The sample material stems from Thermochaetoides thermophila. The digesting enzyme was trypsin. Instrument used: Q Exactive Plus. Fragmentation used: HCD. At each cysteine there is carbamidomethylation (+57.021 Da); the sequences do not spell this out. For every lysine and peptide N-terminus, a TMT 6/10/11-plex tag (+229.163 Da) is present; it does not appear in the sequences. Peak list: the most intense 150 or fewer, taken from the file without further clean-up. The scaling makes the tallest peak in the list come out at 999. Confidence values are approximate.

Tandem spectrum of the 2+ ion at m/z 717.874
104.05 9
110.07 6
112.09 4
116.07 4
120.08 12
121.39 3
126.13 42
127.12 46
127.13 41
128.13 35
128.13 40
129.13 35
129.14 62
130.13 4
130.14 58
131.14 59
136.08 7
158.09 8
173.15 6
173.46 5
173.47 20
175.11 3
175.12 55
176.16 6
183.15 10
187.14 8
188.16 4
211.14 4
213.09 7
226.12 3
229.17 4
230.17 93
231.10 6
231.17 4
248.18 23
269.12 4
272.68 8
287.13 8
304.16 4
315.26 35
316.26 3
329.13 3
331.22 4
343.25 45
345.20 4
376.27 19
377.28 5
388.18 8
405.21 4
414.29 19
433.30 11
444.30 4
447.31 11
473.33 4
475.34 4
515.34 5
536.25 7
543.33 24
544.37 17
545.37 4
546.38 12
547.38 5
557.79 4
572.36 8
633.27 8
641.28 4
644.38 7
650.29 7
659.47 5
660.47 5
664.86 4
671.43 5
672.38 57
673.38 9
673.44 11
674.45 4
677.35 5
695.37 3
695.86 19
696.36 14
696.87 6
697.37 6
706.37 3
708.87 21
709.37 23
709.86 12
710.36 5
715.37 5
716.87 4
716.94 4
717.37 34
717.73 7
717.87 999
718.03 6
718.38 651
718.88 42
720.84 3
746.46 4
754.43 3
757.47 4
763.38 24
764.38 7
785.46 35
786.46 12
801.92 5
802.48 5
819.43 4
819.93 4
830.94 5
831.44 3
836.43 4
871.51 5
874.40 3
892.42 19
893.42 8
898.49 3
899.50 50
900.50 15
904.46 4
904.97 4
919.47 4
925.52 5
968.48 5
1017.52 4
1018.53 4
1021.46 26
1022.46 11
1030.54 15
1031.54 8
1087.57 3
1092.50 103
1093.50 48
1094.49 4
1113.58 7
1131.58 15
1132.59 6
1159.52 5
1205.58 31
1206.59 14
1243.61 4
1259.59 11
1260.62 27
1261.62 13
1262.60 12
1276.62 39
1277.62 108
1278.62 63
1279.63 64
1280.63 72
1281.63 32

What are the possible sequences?
1. IAEEINMTER: almost certain, 99%

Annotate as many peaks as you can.
- immonium M, 104.05
- immonium R-NH3, 112.09
- tag reporter, 126.13
- tag reporter, 127.12
- tag reporter, 127.13
- tag reporter, 128.13
- tag reporter, 128.13
- tag reporter, 129.13
- tag reporter, 129.14
- tag reporter, 130.13
- tag reporter, 130.14
- tag reporter, 131.14
- y1-NH3, 158.09
- y1, 175.12
- internal TE-H2O, 213.09
- whole tag, 230.17
- internal TE, 231.10
- whole tag isotope, 231.17
- y2-NH3, 287.13
- y2, 304.16
- a1, 315.26
- a1 isotope, 316.26
- b1, 343.25
- y3-NH3, 388.18
- y3, 405.21
- b2, 414.29
- a3, 515.34
- y4, 536.25
- b3, 543.33
- y5-NH3, 633.27
- a4, 644.38
- y5, 650.29
- b4, 672.38
- b4 isotope, 673.38
- precursor-H2O++, 708.87
- precursor-NH3++, 709.37
- precursor-NH3++ isotope, 709.86
- precursor-NH3++ 2nd isotope, 710.36
- precursor++, 717.87
- precursor++ isotope, 718.38
- precursor++ 2nd isotope, 718.88
- y6, 763.38
- y6 isotope, 764.38
- b5, 785.46
- b5 isotope, 786.46
- a6, 871.51
- y7-H2O, 874.40
- y7, 892.42
- y7 isotope, 893.42
- b6, 899.50
- b6 isotope, 900.50
- y8, 1021.46
- y8 isotope, 1022.46
- b7, 1030.54
- b7 isotope, 1031.54
- y9, 1092.50
- y9 isotope, 1093.50
- y9 2nd isotope, 1094.49
- b8-H2O, 1113.58
- b8, 1131.58
- b8 isotope, 1132.59
- b9-NH3, 1243.61
- b9, 1260.62
- b9 isotope, 1261.62

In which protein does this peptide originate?
Putative sequence-specific DNA binding protein (CTHT_0069620, G0SHD3, Chaetomium thermophilum), residues 126 to 135.